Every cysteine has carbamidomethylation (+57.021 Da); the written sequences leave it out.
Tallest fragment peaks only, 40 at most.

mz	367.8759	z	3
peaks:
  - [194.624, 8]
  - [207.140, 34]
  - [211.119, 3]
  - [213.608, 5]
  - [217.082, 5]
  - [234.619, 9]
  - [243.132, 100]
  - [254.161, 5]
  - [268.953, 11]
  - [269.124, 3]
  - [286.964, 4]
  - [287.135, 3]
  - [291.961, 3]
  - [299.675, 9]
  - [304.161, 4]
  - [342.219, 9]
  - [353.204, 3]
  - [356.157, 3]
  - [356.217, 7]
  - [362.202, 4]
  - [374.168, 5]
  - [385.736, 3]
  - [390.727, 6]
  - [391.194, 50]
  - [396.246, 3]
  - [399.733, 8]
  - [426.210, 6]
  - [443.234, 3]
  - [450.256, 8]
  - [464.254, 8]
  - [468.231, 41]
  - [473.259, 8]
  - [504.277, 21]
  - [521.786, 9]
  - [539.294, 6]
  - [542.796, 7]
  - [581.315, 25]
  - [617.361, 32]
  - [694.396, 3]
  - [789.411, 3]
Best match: RRGDLISER
Confidence: 99%
Mods: none
Chemical formula: C44H80N18O15
Intensity explained: 73%
Bonds covered: 7 of 8
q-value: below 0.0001
Source protein: NADH-ubiquinone oxidoreductase B15 subunit (CTHT_0024350, G0S5C8)
Location: 67-75
Protein's organism: Chaetomium thermophilum
Residues whose order the peaks leave open: G3-D4
Interpreted peaks:
y2 +ER: 304.161
y3 +S: 391.194
y4 +I: 504.277
y5 +L: 617.361
y7 +GD: 789.411
y8(2+) +R: 473.259
b4(2+): 243.132
b5(2+) +L: 299.675
b6(2+) +I: 356.217
b7(2+) +S: 399.733
b8(2+) +E: 464.254
y2-NH3: 287.135
y3-NH3: 374.168
b3-NH3: 353.204
b4-NH3: 468.231
b4-NH3(2+): 234.619
b5-NH3: 581.315
b6-NH3: 694.396
b7-H2O(2+): 390.727
precursor-NH3(3+): 362.202
SE internal: 217.082

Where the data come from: The origin of the sample is Thermochaetoides thermophila. Sample details: material: purified mitochondrial complex I. Digest: trypsin. Run on Orbitrap Fusion Lumos, fragmented with HCD.